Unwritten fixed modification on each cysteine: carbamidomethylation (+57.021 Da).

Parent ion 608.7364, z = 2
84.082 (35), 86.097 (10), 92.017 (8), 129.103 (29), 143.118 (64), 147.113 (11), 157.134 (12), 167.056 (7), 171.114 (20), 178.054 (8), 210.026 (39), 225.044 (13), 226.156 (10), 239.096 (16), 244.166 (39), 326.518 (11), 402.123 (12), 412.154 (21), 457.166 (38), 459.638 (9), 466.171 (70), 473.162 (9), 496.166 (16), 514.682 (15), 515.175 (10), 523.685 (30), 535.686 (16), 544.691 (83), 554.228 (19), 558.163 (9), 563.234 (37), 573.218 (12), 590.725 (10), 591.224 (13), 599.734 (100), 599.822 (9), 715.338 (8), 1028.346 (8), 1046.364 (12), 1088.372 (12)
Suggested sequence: AVDCGDVSMPK, carrying a calcium ion in place of two protons (+37.947 Da) at an undetermined site
Confidence: probable
Precursor neutral mass: 1215.458 Da
Peak labels: Imm-K-NH3 84.082 | y1-H2O 129.103 | a2 143.118 | y1 147.113 | b2 171.114 | y2-H2O 226.156 | y2 244.166 | y8-H2O(2+) 457.166 | y8(2+) 466.171 | y9-H2O(2+) 514.682 | y9-NH3(2+) 515.175 | y9(2+) 523.685 | y10(2+) 573.218 | precursor-H2O(2+) 599.734 | y9-H2O 1028.346 | y9 1046.364

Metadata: Enzymatic digestion was performed using trypsin. Measured on Q Exactive.